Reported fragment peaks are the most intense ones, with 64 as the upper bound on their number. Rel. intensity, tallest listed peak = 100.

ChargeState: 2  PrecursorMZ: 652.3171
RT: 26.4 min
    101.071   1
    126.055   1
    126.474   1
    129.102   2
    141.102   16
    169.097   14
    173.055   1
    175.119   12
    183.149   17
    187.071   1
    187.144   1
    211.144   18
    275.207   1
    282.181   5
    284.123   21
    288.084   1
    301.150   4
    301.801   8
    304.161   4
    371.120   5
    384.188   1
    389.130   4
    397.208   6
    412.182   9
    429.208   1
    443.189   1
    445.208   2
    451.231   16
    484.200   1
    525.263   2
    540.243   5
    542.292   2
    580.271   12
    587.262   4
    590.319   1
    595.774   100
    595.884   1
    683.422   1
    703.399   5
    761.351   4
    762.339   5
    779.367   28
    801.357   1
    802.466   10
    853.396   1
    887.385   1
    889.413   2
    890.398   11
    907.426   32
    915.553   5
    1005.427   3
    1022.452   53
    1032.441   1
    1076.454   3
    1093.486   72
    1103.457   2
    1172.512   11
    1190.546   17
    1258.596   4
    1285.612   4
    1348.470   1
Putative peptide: LPADQQAEFER, probability 0.99
Modified residues: none; Chemical formula: C56H86N16O20; Error: -0.6 ppm; Matched intensity: 86%; Bonds covered: 9 of 10; From protein: Succinate dehydrogenase assembly factor 4, mitochondrial (SMACR_08127, A0A8S8ZGN6); Position in protein: 38-48; Order not shown by the fragments: Q6-A7
Peak identities:
ion	m/z
y1	175.119
y2	304.161
y3	451.231
y4	580.271
y6	779.367
y7	907.426
y8	1022.452
y9	1093.486
y10	1190.546
y10²⁺	595.774
b2	211.144
b3	282.181
b4	397.208
b5	525.263
b8	853.396
y6-H2O	761.351
y6-NH3	762.339
y7-H2O	889.413
y7-NH3	890.398
y7-H2O²⁺	445.208
y8-NH3	1005.427
y9-NH3	1076.454
y10-NH3²⁺	587.262
a2	183.149
int PA-CO	141.102
int PA	169.097
int AD	187.071
int PAD	284.123
int PADQ	412.182
int ADQQ	443.189
int PADQQ	540.243
imm. Q	101.071
Likely interfering peptide: DGDTIVIDAEKK (2+), giving b2 173.055, y2 275.207, b3 288.084, b4 389.130, y6 703.399, y7 802.466, y8 915.553

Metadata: Derived from Sordaria macrospora. Experimental condition: strain: R19027 (wild type); genotype: wild type; genome: PRJNA391581; material: mycelium; time: 7 days; medium: BMM liquid medium; method: trypsin digestion, pH 8. Protein digestion was performed with trypsin.